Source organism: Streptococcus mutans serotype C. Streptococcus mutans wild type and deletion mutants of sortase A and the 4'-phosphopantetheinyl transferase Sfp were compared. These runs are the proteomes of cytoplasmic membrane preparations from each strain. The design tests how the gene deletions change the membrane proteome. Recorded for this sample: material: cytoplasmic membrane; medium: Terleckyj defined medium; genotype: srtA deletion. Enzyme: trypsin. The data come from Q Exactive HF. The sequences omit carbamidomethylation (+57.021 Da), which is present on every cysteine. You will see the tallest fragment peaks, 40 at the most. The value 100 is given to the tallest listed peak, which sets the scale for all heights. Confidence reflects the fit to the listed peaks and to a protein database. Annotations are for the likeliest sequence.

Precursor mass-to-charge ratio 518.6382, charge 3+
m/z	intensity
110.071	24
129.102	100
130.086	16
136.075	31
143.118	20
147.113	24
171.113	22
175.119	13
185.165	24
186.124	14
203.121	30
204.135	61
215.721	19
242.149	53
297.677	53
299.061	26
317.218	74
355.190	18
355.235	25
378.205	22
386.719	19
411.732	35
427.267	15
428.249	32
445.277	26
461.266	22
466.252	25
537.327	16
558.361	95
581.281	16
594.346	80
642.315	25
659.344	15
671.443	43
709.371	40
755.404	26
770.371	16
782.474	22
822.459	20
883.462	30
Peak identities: 129.102 = y1-H2O; 130.086 = y1-NH3; 143.118 = a2; 147.113 = y1; 171.113 = b2; 186.124 = y2-H2O; 204.135 = y2; 317.218 = y3; 355.235 = internal QIL; 378.205 = b7++; 427.267 = y4-H2O; 428.249 = y4-NH3; 445.277 = y4; 558.361 = y5; 671.443 = y6; 755.404 = b7; 782.474 = y7-NH3; 883.462 = b8
Matches:
- LGLKNNDQILQIGK (very strong)
Share of listed intensity explained: 52%
Bonds covered: 8 of 13
Protein: RIP metalloprotease (IGS65_009450, A0AAX1K2A9)
Taxon: Streptococcus mutans
Residues the ladder does not order: L1-G2, L3-D7
Probable co-eluting peptide: EGLM(ox)TTIHAYTGDQMVLDGPHRK, charge 5, m/z 518.05; its peaks: 537.327 = y4; 594.346 = y5; 709.371 = y6; 822.459 = y7